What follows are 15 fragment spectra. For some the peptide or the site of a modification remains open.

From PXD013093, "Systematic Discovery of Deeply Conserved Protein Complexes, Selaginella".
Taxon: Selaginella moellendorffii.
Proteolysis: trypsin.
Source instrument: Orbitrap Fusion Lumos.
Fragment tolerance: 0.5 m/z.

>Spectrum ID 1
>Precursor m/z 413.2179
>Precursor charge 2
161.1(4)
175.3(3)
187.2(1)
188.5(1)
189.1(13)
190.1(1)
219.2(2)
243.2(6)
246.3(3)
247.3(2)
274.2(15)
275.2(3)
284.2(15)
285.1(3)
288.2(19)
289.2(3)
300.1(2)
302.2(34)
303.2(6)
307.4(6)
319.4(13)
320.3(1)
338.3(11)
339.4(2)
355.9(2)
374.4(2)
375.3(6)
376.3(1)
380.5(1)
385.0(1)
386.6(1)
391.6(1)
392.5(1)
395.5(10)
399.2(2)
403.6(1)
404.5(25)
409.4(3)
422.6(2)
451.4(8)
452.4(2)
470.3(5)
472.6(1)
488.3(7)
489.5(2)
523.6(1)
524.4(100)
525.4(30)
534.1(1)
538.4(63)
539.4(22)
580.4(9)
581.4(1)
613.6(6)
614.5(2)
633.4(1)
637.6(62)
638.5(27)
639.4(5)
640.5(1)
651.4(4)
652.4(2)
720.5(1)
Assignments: y1 +R = 175.3 | y2 +Y = 338.3 | y3 +L = 451.4 | y4 +S = 538.4 | y5 +V = 637.6 | y5^2+ = 319.4 | b2 +GM = 189.1 | b3 +V = 288.2 | b4 +S = 375.3 | b5 +L = 488.3 | b6 +Y = 651.4 | b5-H2O = 470.3 | a2 = 161.1 | precursor-H2O^2+ = 404.5 | b4 M+1 = 376.3 | y3 M+1 = 452.4 | b5 M+1 = 489.5 | y4 M+1 = 539.4 | y5 M+1 = 638.5 | b6 M+1 = 652.4
Proposed sequence: GMVSLYR
Certainty: firm

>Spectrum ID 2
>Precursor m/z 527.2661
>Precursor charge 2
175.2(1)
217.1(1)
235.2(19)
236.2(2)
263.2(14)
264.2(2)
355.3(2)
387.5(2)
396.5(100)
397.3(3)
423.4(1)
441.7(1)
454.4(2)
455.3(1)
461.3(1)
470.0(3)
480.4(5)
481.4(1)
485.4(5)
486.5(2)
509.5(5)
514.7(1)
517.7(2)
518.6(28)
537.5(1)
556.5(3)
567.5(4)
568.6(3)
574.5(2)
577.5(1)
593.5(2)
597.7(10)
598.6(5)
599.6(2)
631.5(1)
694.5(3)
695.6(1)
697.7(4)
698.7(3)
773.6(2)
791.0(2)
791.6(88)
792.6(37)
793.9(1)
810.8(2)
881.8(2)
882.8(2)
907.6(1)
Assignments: y4 = 480.4 | y5 +I = 593.5 | y6 +T = 694.5 | y7 +P = 791.6 | y7^2+ = 396.5 | y8^2+ +F = 470.0 | b2 +DF = 263.2 | b5 +PTI = 574.5 | y7-H2O = 773.6 | b5-H2O = 556.5 | a2 = 235.2 | precursor-H2O^2+ = 518.6 | y4 M+1 = 481.4 | y6 M+1 = 695.6 | y7 M+1 = 792.6
Proposed sequence: DFPTIGFEK
Certainty: firm

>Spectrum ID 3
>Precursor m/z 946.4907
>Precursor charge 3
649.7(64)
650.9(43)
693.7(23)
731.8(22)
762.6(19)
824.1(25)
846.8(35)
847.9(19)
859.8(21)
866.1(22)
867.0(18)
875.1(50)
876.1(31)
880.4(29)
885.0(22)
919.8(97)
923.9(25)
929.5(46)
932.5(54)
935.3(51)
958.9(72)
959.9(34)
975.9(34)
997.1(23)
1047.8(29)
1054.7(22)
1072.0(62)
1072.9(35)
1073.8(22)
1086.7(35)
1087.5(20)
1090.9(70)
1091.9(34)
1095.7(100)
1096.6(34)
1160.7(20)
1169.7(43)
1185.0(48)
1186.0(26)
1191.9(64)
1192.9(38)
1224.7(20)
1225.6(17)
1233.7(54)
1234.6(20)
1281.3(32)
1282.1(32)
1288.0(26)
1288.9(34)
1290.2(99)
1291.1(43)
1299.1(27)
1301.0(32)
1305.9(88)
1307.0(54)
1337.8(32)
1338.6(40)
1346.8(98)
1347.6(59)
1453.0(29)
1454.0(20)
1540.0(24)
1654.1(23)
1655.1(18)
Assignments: y6 = 731.8 | y7 +D = 846.8 | y8 +E = 975.9 | y9 +D = 1090.9 | y10 +T = 1191.9 | y11 +N = 1305.9 | y12 +F = 1453.0 | y13 +S = 1540.0 | y14 +N = 1654.1 | b6 = 649.7 | b8 +PL = 859.8 | b9 +V = 958.9 | b10 +L = 1072.0 | b11 +L = 1185.0 | b12 +N = 1299.1 | b13^2+ +S = 693.7 | b15^2+ +FN = 824.1 | y11-H2O = 1288.0 | y7 M+1 = 847.9 | b9 M+1 = 959.9 | b10 M+1 = 1072.9 | y9 M+1 = 1091.9 | b11 M+1 = 1186.0 | y10 M+1 = 1192.9 | y11 M+1 = 1307.0 | y12 M+1 = 1454.0 | y14 M+1 = 1655.1
Proposed sequence: KYGSNVPLVLLNSFNTDEDTEQILK
Certainty: firm

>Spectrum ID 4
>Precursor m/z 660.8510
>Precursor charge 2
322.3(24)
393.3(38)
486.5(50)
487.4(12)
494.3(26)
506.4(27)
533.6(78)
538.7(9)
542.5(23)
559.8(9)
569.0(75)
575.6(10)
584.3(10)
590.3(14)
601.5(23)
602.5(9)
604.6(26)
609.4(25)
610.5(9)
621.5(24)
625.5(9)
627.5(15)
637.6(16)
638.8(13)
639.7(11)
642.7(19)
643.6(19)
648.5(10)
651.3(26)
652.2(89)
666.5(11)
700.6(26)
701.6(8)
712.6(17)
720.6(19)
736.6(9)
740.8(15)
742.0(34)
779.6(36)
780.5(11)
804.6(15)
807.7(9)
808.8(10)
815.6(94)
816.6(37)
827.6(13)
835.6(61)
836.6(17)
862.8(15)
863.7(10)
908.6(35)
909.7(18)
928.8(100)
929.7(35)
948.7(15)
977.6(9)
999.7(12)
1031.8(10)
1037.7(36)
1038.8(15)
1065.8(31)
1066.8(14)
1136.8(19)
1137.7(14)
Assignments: y4 = 486.5 | y5 +D = 601.5 | y6 +V = 700.6 | y7 +D = 815.6 | y8 +L = 928.8 | y9 +H = 1065.8 | y9^2+ = 533.6 | y10 +A = 1136.8 | y10^2+ = 569.0 | y11^2+ +A = 604.6 | b4 = 393.3 | b5 +L = 506.4 | b6 +D = 621.5 | b7 +V = 720.6 | b8 +D = 835.6 | b9 +L = 948.7 | precursor-H2O^2+ = 652.2 | y4 M+1 = 487.4 | y5 M+1 = 602.5 | y6 M+1 = 701.6 | y7 M+1 = 816.6 | b8 M+1 = 836.6 | y8 M+1 = 929.7 | y9 M+1 = 1066.8 | y10 M+1 = 1137.7
Proposed sequence: [Acetyl]-AAAHLDVDLTPR
Certainty: firm

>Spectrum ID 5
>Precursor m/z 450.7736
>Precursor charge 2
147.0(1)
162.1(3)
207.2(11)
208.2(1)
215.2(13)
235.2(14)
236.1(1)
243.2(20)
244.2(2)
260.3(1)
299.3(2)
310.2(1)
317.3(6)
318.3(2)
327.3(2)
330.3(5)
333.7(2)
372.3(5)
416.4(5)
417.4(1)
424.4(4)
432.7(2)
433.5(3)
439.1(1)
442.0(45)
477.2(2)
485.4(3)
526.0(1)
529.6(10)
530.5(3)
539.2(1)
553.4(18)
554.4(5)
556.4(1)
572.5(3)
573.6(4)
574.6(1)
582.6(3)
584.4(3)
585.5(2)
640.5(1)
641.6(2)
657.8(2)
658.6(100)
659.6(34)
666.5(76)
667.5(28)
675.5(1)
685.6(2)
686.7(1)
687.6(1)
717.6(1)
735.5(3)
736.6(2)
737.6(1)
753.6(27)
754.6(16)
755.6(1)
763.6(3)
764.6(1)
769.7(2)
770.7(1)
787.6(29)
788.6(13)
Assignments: y3 +GIK = 317.3 | y4 +V = 416.4 | y5 +L = 529.6 | y6 +E = 658.6 | y7 +E = 787.6 | b2 +IE = 243.2 | b3 +E = 372.3 | b4 +L = 485.4 | b5 +V = 584.4 | b7 +GI = 754.6 | a2 = 215.2 | precursor-H2O^2+ = 442.0 | y4 M+1 = 417.4 | y5 M+1 = 530.5 | y6 M+1 = 659.6 | b7 M+1 = 755.6 | y7 M+1 = 788.6
Proposed sequence: IEELVGIK
Certainty: firm

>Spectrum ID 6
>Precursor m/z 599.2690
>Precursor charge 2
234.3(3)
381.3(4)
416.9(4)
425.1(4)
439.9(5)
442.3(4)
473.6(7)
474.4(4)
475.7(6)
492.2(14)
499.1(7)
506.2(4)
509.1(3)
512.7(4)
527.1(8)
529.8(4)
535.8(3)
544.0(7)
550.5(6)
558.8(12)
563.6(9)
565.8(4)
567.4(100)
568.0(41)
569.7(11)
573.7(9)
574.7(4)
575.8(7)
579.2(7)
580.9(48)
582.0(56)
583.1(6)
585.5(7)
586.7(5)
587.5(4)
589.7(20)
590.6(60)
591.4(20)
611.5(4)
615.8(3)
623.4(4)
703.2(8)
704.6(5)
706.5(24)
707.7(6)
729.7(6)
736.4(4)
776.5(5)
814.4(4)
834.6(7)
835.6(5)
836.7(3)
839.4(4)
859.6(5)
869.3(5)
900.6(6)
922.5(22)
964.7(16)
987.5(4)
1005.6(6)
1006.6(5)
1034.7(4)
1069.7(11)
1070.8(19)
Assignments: y2 +SK = 234.3 | y8 = 922.5 | y9 +M[Oxidation] = 1069.7 | b8 = 964.7 | b9-NH3 = 1034.7 | y4 or b4 = 492.2 | y6 or b6 = 706.5 | precursor-H2O^2+ = 590.6
Proposed sequence: KM[Oxidation]SEVDEESK
Certainty: firm

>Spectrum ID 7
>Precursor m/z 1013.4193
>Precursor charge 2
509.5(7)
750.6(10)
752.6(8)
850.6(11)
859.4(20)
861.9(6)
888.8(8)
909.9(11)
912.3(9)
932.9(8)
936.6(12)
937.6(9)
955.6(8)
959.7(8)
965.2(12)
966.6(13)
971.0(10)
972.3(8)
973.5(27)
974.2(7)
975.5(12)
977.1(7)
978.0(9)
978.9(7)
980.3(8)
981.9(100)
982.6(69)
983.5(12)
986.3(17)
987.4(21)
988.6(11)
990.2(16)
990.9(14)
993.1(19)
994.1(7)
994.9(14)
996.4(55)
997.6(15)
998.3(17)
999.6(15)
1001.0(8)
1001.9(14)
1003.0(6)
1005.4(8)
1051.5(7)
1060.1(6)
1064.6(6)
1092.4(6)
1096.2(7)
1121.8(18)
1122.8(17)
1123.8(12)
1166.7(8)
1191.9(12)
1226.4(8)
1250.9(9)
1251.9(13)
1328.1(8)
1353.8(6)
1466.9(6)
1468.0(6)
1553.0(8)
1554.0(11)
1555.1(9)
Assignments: y6 = 750.6 | y7 +W = 936.6 | y9 +GA = 1064.6 | y7 M+1 = 937.6
Proposed sequence: M[Oxidation]YYSNTEGGAWSTHYDK
Certainty: good

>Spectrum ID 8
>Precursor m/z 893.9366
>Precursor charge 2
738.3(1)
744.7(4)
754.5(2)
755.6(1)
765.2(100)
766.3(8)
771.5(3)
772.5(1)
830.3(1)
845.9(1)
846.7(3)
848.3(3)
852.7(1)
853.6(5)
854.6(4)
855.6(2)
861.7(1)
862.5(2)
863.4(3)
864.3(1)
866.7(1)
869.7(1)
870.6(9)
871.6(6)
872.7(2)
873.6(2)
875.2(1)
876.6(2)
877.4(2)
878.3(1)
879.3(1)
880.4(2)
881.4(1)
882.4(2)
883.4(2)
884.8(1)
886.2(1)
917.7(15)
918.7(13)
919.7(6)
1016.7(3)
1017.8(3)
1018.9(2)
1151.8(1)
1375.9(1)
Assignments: y8 = 917.7 | y9 +V = 1016.7 | b7 = 771.5 | b8 +V = 870.6 | b8-NH3 = 853.6 | b7 M+1 = 772.5
Proposed sequence: DVVVDNEVPQEAAM[Oxidation]VR
Certainty: tentative

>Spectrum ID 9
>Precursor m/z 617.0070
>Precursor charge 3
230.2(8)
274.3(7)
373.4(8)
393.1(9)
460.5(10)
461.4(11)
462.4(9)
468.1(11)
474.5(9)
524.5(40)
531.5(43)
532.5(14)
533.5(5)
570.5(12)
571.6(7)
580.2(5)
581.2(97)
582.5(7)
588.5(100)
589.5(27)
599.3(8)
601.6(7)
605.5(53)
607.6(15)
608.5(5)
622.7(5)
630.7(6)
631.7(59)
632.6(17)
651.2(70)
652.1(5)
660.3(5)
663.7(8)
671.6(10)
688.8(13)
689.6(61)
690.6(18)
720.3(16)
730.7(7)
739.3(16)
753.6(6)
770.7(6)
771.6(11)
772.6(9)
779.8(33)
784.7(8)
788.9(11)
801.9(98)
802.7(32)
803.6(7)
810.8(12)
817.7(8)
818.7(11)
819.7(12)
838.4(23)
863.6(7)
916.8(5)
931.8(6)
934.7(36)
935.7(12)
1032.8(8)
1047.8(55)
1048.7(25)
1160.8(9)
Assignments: y2 +VR = 274.3 | y3 +V = 373.4 | y4 +T = 474.5 | y5 +G = 531.5 | y6 +G = 588.5 | y7 +T = 689.6 | y15^2+ = 810.8 | b2 +TQ = 230.2 | b7 = 863.6 | b8 +A = 934.7 | b8^2+ = 468.1 | b9 +I = 1047.8 | b9^2+ = 524.5 | b10 +L = 1160.8 | b10^2+ = 581.2 | b11^2+ +T = 631.7 | b12^2+ +G = 660.3 | b13^2+ +G = 688.8 | b14^2+ +T = 739.3 | b15^2+ +V = 788.9 | b16^2+ +V = 838.4 | y6-H2O = 570.5 | y7-H2O = 671.6 | y8-H2O = 784.7 | y8-H2O^2+ = 393.1 | y13-H2O^2+ = 663.7 | y14-H2O^2+ = 720.3 | b11-H2O^2+ = 622.7 | b12-H2O^2+ = 651.2 | b15-H2O^2+ = 779.8 | y5 M+1 = 532.5 | y6 M+1 = 589.5 | y7 M+1 = 690.6 | b8 M+1 = 935.7 | b9 M+1 = 1048.7
Proposed sequence: TQYLEDIAILTGGTVVR
Certainty: firm

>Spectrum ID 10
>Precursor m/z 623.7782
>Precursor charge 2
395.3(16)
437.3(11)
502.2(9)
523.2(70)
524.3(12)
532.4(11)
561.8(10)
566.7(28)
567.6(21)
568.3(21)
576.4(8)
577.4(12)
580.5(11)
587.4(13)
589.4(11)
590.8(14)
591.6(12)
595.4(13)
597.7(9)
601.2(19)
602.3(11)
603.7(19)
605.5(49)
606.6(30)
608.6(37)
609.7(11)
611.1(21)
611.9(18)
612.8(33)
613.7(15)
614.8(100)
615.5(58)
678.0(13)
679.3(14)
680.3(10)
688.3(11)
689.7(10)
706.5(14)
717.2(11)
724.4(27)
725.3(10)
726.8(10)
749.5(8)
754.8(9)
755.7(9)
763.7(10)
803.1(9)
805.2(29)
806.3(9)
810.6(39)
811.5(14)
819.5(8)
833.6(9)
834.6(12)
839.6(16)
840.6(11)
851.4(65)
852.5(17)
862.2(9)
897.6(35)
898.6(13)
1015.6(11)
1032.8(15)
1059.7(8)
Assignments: y3 +YGR = 395.3 | y5 +GA = 523.2 | y7 +WT = 810.6 | y8 +S = 897.6 | b4 = 437.3 | b6 +WT = 724.4 | precursor-H2O^2+ = 614.8 | y5 M+1 = 524.3 | b6 M+1 = 725.3 | y7 M+1 = 811.5 | y8 M+1 = 898.6
Proposed sequence: DSFSWTGAYGR
Certainty: firm

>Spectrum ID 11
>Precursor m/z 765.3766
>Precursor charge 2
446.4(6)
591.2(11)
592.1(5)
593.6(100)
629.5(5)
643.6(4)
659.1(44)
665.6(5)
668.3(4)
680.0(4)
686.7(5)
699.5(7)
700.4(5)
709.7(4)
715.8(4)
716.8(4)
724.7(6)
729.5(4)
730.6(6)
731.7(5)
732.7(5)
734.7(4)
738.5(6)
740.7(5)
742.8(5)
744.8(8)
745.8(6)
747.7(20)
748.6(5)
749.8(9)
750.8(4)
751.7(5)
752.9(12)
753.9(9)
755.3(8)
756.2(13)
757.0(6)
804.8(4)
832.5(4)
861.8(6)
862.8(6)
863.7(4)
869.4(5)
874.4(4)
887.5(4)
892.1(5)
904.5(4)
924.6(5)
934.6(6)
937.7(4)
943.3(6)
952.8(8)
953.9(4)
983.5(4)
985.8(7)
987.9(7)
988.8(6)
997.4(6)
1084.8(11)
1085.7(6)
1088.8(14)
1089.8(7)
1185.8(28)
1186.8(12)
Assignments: y4 = 446.4 | y6 +FF = 740.7 | y8 +PP = 934.6 | y10 +PG = 1088.8 | y11 +P = 1185.8 | y12^2+ +M = 659.1 | b9 = 937.7 | b10 +F = 1084.8 | y5 or y11^2+ = 593.6 | b10 M+1 = 1085.7 | y10 M+1 = 1089.8 | y11 M+1 = 1186.8
Proposed sequence: VNMPPGPPFFPDSK
Certainty: firm

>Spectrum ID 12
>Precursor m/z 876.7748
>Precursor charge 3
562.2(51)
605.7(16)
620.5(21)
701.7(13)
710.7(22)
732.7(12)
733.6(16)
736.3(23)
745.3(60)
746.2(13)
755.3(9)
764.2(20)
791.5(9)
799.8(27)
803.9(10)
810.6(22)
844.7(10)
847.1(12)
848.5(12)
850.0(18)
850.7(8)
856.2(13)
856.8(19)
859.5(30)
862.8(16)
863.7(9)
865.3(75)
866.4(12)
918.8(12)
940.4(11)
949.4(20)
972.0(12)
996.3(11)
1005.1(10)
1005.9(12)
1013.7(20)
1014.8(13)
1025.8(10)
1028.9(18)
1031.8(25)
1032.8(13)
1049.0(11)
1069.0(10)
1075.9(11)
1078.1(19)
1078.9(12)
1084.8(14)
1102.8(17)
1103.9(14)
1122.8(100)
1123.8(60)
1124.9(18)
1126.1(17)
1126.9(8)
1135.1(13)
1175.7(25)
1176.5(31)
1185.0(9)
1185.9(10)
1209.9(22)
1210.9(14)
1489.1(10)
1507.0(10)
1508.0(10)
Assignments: y6 = 620.5 | y7 +L = 733.6 | y8 +E = 862.8 | y9 +Y = 1025.8 | y10 +P = 1122.8 | y10^2+ = 562.2 | y11 +S = 1209.9 | y11^2+ = 605.7 | y14^2+ +TDT = 764.2 | y15^2+ +A = 799.8 | y16^2+ +L = 856.2 | y17^2+ +W = 949.4 | y21^2+ = 1185.0 | b6 = 732.7 | b7 +W = 918.8 | b8 +L = 1031.8 | b9 +A = 1102.8 | b12^2+ +TDT = 710.7 | b13 +S = 1507.0 | y8-H2O = 844.7 | b10-H2O = 1185.9 | b12-H2O^2+ = 701.7 | b13-H2O^2+ = 745.3 | b17-H2O^2+ = 996.3 | y8 M+1 = 863.7 | b8 M+1 = 1032.8 | b9 M+1 = 1103.9 | y10 M+1 = 1123.8 | y11 M+1 = 1210.9 | b13 M+1 = 1508.0
Proposed sequence: LFTIEQWLATDTSPYELSATVDK
Certainty: firm

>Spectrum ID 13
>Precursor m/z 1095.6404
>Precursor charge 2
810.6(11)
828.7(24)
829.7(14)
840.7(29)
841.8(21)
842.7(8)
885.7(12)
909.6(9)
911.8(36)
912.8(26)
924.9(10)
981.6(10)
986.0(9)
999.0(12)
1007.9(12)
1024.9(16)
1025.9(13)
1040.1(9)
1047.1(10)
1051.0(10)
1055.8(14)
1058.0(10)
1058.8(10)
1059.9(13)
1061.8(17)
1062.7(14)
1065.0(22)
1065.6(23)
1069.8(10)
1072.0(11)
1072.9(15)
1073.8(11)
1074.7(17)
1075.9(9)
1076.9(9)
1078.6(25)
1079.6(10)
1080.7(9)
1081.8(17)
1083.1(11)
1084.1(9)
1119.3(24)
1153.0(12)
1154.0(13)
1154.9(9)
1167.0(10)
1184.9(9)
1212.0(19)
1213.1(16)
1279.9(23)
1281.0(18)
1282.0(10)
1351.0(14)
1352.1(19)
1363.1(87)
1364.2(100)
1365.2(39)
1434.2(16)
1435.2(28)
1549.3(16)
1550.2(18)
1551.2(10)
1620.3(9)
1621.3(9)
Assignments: y8 = 840.7 | y9 +A = 911.8 | y10 +I = 1024.9 | y11 +Q = 1153.0 | y13 +PL = 1363.1 | y14 +A = 1434.2 | y15 +D = 1549.3 | y16 +A = 1620.3 | b9 = 828.7 | b13 = 1279.9 | b14 +A = 1351.0 | b9-H2O = 810.6 | b9 M+1 = 829.7 | y9 M+1 = 912.8 | y10 M+1 = 1025.9 | b13 M+1 = 1281.0 | y15 M+1 = 1550.2 | y16 M+1 = 1621.3
Proposed sequence: MVLVGAADAPLQIAPITLLAGR
Certainty: good

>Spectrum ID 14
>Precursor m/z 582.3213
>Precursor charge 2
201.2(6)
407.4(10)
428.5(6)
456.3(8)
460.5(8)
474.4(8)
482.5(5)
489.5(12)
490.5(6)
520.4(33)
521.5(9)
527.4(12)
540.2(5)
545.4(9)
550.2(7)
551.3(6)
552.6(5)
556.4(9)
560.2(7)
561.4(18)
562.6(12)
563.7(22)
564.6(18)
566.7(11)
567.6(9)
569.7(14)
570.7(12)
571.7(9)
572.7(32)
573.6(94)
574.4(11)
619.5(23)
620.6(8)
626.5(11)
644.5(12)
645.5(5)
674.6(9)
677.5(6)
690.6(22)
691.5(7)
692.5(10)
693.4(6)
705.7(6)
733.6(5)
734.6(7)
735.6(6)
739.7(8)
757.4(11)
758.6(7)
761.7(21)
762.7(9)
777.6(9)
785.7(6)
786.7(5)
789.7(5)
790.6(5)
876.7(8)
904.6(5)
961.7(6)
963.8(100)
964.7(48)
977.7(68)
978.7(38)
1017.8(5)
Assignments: y3 +M[Oxidation]LK = 407.4 | y4 +I = 520.4 | y5 +V = 619.5 | y6 +A = 690.6 | y7 +A = 761.7 | y9 +SD = 963.8 | y9^2+ = 482.5 | b2 +TV = 201.2 | b5 +SDA = 474.4 | b6 +A = 545.4 | b7 +V = 644.5 | b8 +I = 757.4 | b9 +M[Oxidation] = 904.6 | b10 +L = 1017.8 | b5-H2O = 456.3 | b6-H2O = 527.4 | b7-H2O = 626.5 | b8-H2O = 739.7 | precursor-H2O^2+ = 573.6 | y4 M+1 = 521.5 | y5 M+1 = 620.6 | b7 M+1 = 645.5 | y6 M+1 = 691.5 | y7 M+1 = 762.7 | y9 M+1 = 964.7
Proposed sequence: TVSDAAVIM[Oxidation]LK
Certainty: firm

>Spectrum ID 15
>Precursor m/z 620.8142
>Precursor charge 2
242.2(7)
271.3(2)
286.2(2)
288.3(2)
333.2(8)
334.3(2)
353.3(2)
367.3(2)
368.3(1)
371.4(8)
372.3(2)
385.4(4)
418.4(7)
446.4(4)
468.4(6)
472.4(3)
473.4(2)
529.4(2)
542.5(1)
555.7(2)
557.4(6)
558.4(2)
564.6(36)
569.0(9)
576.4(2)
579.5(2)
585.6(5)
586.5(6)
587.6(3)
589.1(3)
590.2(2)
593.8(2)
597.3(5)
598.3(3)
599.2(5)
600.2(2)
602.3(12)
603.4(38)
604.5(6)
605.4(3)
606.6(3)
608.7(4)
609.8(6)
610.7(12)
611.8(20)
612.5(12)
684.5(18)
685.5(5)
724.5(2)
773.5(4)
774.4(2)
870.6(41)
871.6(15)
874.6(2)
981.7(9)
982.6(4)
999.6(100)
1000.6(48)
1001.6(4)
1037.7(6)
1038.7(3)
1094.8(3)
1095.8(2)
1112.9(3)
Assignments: y3 +YGK = 367.3 | y4 +T = 468.4 | y6 +SE = 684.5 | y7 +W = 870.6 | y8 +E = 999.6 | y9^2+ +K = 564.6 | b2 +LK = 242.2 | b3 +E = 371.4 | b4 +W = 557.4 | b6 +SE = 773.5 | b8 +TY = 1037.7 | b9 +G = 1094.8 | y5-H2O = 579.5 | y8-H2O = 981.7 | precursor-H2O^2+ = 611.8 | b3 M+1 = 372.3 | b4 M+1 = 558.4 | y6 M+1 = 685.5 | b6 M+1 = 774.4 | y7 M+1 = 871.6 | y8 M+1 = 1000.6 | b8 M+1 = 1038.7 | b9 M+1 = 1095.8
Proposed sequence: LKEWSETYGK
Certainty: firm